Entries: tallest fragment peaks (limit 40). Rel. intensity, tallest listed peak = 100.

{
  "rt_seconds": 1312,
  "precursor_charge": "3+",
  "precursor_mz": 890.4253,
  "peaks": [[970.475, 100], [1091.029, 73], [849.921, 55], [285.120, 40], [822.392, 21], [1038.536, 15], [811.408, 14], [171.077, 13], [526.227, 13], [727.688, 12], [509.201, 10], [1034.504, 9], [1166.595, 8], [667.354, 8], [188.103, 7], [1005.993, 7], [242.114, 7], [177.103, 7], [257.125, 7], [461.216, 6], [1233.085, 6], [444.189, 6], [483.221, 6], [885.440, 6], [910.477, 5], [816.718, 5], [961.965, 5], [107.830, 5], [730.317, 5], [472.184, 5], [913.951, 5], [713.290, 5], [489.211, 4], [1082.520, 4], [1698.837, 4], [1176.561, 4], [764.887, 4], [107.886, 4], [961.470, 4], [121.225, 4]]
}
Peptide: GFP(ox)GNP(ox)GAP(ox)GAP(ox)GPAGHQGAVGSP(ox)GPAGPR, probability 0.65
Observed mass: 2668.254 Da
Peak assignments:
y22++	970.475
y25++	1091.029
y19++	849.921
int(P(ox)GN)	285.120
y28+++	822.392
y12+	1038.536
y9+	811.408
int(P(ox)G)	171.077
int(P(ox)GNP(ox)GA)	526.227
y24++	1034.504
y13+	1166.595
y7+	667.354
y23++	1005.993
int(P(ox)GA)	242.114
a2+	177.103
int(QGA)	257.125
a5+	461.216
y28++	1233.085
int(P(ox)GAP(ox)GA)	483.221
y20++	885.440
y10+	910.477
y22-NH3++	961.965
b8+	730.317
b5-NH3+	472.184
y21++	913.951
b8-NH3+	713.290
b5+	489.211
y25-NH3++	1082.520
y19+	1698.837
y27++	1176.561
y17++	764.887
y22-H2O++	961.470

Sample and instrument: The digesting enzyme was trypsin. Which instrument and fragmentation? Orbitrap Exploris 480 and HCD.